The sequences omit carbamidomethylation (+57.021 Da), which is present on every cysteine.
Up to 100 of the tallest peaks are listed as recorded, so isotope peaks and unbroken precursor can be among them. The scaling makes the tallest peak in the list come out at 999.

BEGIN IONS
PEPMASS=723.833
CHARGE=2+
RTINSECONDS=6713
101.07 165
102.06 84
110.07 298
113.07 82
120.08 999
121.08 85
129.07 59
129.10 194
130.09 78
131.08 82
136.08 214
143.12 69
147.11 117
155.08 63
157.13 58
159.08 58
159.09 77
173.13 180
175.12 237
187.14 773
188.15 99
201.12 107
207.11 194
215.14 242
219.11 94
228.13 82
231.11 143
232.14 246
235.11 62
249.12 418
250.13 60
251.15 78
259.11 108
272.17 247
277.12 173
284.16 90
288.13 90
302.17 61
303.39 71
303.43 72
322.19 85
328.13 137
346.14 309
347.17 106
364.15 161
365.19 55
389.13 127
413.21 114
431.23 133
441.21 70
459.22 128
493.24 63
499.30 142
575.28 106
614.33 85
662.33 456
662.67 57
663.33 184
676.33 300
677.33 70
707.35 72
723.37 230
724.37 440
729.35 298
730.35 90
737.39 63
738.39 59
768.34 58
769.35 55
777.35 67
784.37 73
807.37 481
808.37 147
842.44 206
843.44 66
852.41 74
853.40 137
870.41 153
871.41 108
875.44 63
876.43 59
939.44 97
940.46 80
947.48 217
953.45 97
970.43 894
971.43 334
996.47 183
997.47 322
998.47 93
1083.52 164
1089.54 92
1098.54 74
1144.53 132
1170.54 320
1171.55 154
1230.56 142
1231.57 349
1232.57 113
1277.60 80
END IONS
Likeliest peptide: EFSIYMTK[Succinyl]DGR (prob. 0.90)
Molecular formula: C63H95N15O22S; Theoretical neutral mass: 1445.6497 Da; Intensity explained: 38%; Protein: Aspartate aminotransferase, mitochondrial (GOT2, P00505); Protein positions: 397-407; Taxon: Homo sapiens; Observed mass: 1445.651 Da
Assignments:
| m/z | ion |
|---|---|
| 102.06 | a1 |
| 120.08 | Imm-F |
| 121.08 | Imm-F M+1 |
| 136.08 | Imm-Y |
| 175.12 | y1 |
| 232.14 | y2 |
| 249.12 | a2 |
| 250.13 | a2 M+1 |
| 259.11 | b2-H2O |
| 277.12 | b2 |
| 346.14 | b3-H2O |
| 347.17 | y3 |
| 364.15 | b3 |
| 459.22 | b4-H2O |
| 575.28 | y4 |
| 676.33 | y5 |
| 677.33 | y5 M+1 |
| 807.37 | y6 |
| 808.37 | y6 M+1 |
| 970.43 | y7 |
| 971.43 | y7 M+1 |
| 1083.52 | y8 |
| 1170.54 | y9 |
| 1171.55 | y9 M+1 |

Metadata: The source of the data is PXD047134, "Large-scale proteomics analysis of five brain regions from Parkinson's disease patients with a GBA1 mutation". organism=Homo sapiens. The sample: material: brain tissue; clinical group: idiopathic Parkinson's disease. For digestion, trypsin was used. Setup: Q Exactive HF, HCD.